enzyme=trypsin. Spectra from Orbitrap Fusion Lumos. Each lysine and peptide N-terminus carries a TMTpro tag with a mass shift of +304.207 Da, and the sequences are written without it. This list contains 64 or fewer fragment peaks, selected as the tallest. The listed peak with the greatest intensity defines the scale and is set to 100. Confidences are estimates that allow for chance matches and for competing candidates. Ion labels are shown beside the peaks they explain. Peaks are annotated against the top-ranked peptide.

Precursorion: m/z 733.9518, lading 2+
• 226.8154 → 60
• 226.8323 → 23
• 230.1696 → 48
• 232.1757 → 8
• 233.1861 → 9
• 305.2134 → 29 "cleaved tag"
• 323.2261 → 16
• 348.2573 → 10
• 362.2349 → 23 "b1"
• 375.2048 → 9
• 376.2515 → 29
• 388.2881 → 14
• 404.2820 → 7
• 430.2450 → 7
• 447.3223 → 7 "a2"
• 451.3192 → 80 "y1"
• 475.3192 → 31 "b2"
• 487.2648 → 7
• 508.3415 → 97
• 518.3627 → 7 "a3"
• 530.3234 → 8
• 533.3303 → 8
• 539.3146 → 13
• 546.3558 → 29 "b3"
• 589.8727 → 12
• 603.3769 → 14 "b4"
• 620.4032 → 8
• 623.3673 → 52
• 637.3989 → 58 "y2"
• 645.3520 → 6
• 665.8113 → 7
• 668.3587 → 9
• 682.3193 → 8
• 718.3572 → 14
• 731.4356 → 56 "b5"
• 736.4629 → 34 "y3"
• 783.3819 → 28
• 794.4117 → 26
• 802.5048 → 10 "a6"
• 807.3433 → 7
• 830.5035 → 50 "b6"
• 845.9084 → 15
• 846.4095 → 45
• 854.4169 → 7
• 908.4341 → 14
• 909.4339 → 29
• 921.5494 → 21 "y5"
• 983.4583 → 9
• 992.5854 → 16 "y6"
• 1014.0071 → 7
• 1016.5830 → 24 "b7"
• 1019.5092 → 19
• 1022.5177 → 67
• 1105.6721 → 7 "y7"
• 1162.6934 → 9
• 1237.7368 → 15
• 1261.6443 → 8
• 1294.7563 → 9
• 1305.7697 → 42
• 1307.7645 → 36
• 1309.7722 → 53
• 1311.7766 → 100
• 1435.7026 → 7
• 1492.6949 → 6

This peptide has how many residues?
8 residues long.

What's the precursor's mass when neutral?
The calculation (m/z − 1.00728) × 2 returns 1465.889 Da.

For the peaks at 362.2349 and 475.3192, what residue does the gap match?
The spacing comes out at 113.0843. That corresponds to leucine or isoleucine (L/I), residue mass 113.0841.

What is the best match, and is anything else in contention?
GLAGQVWK - near certain

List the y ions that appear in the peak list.
y1, y2, y3, y5, y6 and y7.

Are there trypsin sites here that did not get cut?
It has none.